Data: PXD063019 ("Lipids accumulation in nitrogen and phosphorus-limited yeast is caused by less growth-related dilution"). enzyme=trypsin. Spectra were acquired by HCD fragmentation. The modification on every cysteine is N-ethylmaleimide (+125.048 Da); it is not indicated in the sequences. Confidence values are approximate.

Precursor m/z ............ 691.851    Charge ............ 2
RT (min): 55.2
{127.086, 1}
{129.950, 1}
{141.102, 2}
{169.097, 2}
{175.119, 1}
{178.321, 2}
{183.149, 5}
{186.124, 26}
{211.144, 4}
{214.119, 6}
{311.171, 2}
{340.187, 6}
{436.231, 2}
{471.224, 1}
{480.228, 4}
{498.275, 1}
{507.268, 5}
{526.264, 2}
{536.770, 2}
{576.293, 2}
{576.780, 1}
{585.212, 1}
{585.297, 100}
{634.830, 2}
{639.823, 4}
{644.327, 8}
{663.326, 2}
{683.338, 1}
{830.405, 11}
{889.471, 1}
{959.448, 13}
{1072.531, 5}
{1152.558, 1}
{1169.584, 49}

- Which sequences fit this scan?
  NVPIEWHAFNR
Match confidence: 0.99
Next best: -

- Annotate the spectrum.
  y9^2 585.297, y9 1169.584, a2 186.124, y7 959.448, y6 830.405, y5 644.327, int. PIE 340.187, b2 214.119, int. PI-28 183.149, y4 507.268, y8 1072.531, y7^2 480.228, int. PI 211.144, y10^2 634.830, y8^2 536.770, y3 436.231, b3 311.171, y9-18^2 576.293, int. PIEWH 663.326, int. PIEW 526.264, precursor-17^2 683.338, y9-17^2 576.780, y1 175.119, y9-17 1152.558, y7-18^2 471.224

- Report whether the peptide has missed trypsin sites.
  Missed cleavages: none.

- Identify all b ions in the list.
  b2 and b3.